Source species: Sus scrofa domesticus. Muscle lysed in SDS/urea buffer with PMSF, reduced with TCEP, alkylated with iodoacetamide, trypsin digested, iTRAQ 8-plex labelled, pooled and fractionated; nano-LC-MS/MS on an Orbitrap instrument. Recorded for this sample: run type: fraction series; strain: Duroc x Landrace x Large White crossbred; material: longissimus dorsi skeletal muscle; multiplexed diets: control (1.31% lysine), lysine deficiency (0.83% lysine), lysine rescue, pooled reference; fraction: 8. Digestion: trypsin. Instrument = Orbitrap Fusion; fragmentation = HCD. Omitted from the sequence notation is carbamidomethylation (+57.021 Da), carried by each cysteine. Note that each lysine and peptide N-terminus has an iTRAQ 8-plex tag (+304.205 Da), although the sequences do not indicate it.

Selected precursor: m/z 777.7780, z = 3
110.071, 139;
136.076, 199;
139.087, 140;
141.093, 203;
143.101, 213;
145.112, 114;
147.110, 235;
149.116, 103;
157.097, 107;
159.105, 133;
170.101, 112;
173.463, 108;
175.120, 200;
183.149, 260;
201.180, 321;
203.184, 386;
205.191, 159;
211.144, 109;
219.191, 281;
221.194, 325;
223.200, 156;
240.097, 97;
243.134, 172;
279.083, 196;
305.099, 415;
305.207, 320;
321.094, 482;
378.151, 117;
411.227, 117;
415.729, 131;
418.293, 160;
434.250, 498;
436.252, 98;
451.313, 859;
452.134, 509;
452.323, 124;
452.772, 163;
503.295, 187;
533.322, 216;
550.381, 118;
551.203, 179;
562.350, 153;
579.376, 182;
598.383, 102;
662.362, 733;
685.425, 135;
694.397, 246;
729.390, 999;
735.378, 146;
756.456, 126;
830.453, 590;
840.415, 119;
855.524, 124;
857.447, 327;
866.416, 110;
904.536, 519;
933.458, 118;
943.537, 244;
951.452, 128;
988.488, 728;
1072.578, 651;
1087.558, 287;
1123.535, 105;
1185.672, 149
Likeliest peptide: EVEPALELLEPIDQK [0.99]
PTMs: only the fixed ones
Molecular formula: C91[13C]14H175N23[15N]2O33
Mass error: -3.1 ppm
Matched intensity: 32%
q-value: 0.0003
Protein: Rab GDP dissociation inhibitor (GDI1, A0A287BJD1)
Protein positions: 479-493
Taxon: Sus scrofa
Measured neutral mass: 2330.312 Da
Residues whose order the peaks leave open: P4-A5, L9-E10, P11-I12
Peaks accounted for: 451.313 y1, 579.376 y2, 694.397 y3, 904.536 y5, 452.772 y5 2+, 434.250 b1, 533.322 b2, 662.362 b3, 830.453 b5, 943.537 b6, 1072.578 b7, 1185.672 b8, 562.350 y2-NH3
Probably mixed in: ETAETDTAEQVVASFK, charge 3, m/z 778.75; its peaks: 598.383 y2, 735.378 b4, 756.456 y4, 855.524 y5, 951.452 b6, 1123.535 b8